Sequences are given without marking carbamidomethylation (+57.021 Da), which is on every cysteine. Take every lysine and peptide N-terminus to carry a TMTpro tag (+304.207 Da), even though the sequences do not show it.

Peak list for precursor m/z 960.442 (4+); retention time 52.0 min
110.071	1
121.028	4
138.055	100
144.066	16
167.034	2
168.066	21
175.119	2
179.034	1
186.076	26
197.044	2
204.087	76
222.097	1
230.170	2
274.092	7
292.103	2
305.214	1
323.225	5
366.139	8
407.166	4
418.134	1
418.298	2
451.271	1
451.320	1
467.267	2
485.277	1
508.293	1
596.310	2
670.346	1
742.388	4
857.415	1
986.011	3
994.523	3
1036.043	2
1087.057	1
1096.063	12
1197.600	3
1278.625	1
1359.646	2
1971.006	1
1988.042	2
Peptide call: LANLTQGEDQYYLR carrying about 1851 Da of N-glycan of unsettled composition
Probability correct: 0.90
Other contenders: none
Observed mass: 3837.739 Da
Annotation: 175.119 y1 +R, 742.388 y5, 857.415 y6 +D, 418.298 b1 +L, 138.055 HexNAc fragment oxonium, 144.066 HexNAc fragment oxonium, 168.066 HexNAc-2H2O oxonium, 186.076 HexNAc-H2O oxonium, 204.087 HexNAc oxonium, 366.139 HexHexNAc oxonium, 994.523 Y0^2, 1096.063 Y1^2, 1197.600 Y2^2, 1278.625 Y3^2, 1359.646 Y4^2, 1988.042 Y0, 305.214 whole tag

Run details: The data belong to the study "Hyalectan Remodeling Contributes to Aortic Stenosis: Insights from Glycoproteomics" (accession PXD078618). The sample was obtained from Homo sapiens. Sample conditions: material: aortic valve leaflet; extract: guanidine HCl extract, glycopeptide enriched (HILIC-Z); multiplexed groups: control valve, noncalcified and calcified regions of diseased valve, pooled reference. Enzyme used for proteolysis: trypsin. The peptide ions were fragmented by HCD; the mass spectrometer was Orbitrap Ascend.